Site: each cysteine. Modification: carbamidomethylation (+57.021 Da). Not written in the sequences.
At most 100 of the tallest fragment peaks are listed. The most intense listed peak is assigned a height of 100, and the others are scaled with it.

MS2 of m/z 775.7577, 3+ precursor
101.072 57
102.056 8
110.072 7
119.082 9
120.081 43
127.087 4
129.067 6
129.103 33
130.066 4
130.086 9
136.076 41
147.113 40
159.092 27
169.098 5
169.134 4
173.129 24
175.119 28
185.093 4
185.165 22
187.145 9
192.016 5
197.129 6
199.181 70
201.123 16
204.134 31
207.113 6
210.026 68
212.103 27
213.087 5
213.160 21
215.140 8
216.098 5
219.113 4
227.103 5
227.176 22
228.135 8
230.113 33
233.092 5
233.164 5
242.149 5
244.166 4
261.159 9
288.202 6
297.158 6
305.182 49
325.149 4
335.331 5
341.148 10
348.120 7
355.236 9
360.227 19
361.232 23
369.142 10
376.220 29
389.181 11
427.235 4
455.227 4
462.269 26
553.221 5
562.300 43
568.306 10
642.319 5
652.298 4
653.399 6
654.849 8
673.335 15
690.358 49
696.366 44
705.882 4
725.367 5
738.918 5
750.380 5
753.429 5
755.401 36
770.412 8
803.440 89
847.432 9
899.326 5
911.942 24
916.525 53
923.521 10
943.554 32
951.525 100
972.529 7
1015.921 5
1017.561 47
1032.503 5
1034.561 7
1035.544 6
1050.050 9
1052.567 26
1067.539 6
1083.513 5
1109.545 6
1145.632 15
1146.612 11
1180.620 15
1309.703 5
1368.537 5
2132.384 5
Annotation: 147.113 -> y1, 204.134 -> y2, 305.182 -> y3, 376.220 -> y4, 562.300 -> y5, 690.358 -> y6, 803.440 -> y7, 916.525 -> y8, 1145.632 -> y10, 1050.050 -> y18²⁺, 227.176 -> b2, 355.236 -> b3, 755.401 -> b6, 951.525 -> b8, 1052.567 -> b9, 654.849 -> b11²⁺, 129.103 -> y1-H2O, 130.086 -> y1-NH3, 673.335 -> y6-NH3, 1034.561 -> b9-H2O, 1035.544 -> b9-NH3, 696.366 -> b12-H2O²⁺, 199.181 -> a2, 169.134 -> int. PV-CO, 173.129 -> int. VT-CO, 185.093 -> int. DP-CO, 187.145 -> int. TL-CO, 197.129 -> int. PV, 201.123 -> int. VT, 212.103 -> int. TQ-H2O, 213.087 -> int. DP, 215.140 -> int. TL, 230.113 -> int. TQ, 242.149 -> int. LQ, 101.072 -> imm. Q, 102.056 -> imm. E, 159.092 -> imm. W
Top hit: ILQERDPVTQQTLLQWATGK [0.99]
PTMs: none; Precursor error: +1.0 ppm; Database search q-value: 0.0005; Protein: Phosphatidylinositol 4-phosphate 5-kinase (Tb07.21H15.560, Q57XR1); Precursor neutral mass: 2324.251 Da

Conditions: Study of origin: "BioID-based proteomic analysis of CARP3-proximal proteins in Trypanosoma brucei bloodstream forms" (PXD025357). The specimen is from Trypanosoma brucei. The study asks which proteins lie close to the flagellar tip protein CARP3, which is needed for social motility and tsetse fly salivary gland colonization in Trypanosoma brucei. Sample details: material: cells; time: bloodstream form. Digested with trypsin. Spectrometer: Q Exactive. Fragment m/z values are singly charged equivalents where a charge could be assigned, and as recorded otherwise.